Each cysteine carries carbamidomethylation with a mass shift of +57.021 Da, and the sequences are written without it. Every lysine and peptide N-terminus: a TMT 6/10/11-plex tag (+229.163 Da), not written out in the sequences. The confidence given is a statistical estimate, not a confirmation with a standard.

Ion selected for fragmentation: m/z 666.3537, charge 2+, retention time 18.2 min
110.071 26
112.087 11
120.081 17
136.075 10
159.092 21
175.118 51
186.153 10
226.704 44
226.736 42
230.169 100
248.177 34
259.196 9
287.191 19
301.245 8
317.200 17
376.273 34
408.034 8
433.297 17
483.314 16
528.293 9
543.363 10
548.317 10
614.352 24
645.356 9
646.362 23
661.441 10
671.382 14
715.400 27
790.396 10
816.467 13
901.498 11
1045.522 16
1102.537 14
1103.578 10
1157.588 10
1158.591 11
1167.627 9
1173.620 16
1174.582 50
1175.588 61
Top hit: GPVMTWQQR [99%]
Modifications: only the fixed ones; Monoisotopic mass: 1330.7019 Da; Precursor error: -6.8 ppm; Matched intensity: 37%; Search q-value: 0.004; Measured neutral mass: 1330.693 Da; Stretches of unproven order: P2-V3, W6-Q8
Assigned peaks:
| m/z | ion |
|---|---|
| 175.118 | y1 |
| 1045.522 | y8 |
| 287.191 | b1 |
| 483.314 | b3 |
| 614.352 | b4 |
| 715.400 | b5 |
| 1157.588 | b8 |
| 259.196 | a1 |
| 112.087 | imm. R-NH3 |
| 159.092 | imm. W |
| 230.169 | cleaved tag |
| 1158.591 | b8 iso1 |

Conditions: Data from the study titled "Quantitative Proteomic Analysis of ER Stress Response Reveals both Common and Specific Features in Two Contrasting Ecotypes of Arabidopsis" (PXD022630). Biological source: Arabidopsis thaliana. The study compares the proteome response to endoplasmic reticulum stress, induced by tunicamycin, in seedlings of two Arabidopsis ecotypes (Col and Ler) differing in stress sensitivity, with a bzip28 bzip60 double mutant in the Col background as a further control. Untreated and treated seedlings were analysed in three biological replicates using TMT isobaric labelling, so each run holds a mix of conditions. The sample: material: whole seedlings. The digestion used trypsin. Data were collected with HCD fragmentation on Q Exactive.